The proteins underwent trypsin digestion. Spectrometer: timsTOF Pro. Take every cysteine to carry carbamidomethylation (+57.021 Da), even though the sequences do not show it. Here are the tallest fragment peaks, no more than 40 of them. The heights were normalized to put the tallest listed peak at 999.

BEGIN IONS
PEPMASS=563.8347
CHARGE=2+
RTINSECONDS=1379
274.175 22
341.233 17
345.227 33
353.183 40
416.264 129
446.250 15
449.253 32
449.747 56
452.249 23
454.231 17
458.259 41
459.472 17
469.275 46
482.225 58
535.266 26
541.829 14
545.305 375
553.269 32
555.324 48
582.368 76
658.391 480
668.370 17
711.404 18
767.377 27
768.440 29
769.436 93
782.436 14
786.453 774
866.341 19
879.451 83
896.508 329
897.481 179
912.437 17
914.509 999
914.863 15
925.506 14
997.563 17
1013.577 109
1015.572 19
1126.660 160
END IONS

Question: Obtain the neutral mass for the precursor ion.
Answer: Neutral mass = 2 × (m/z − 1.00728) = 1125.655 Da.

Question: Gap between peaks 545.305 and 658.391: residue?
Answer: That is a gap of 113.086, so it matches leucine or isoleucine (L/I) (residue mass 113.084).

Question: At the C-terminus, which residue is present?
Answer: R, that is, arginine.

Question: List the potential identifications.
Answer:
  LVQQLEAAVR (prob. 99%)

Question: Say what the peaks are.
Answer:
  345.227 y3
  416.264 y4
  545.305 y5
  658.391 y6
  786.453 y7
  914.509 y8
  1013.577 y9
  469.275 b4
  582.368 b5
  711.404 b6
  782.436 b7
  768.440 y7-H2O
  896.508 y8-H2O
  897.481 y8-NH3
  452.249 b4-NH3
  555.324 parent-NH3^2+
  1126.660 parent

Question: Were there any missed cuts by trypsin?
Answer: The peptide contains none.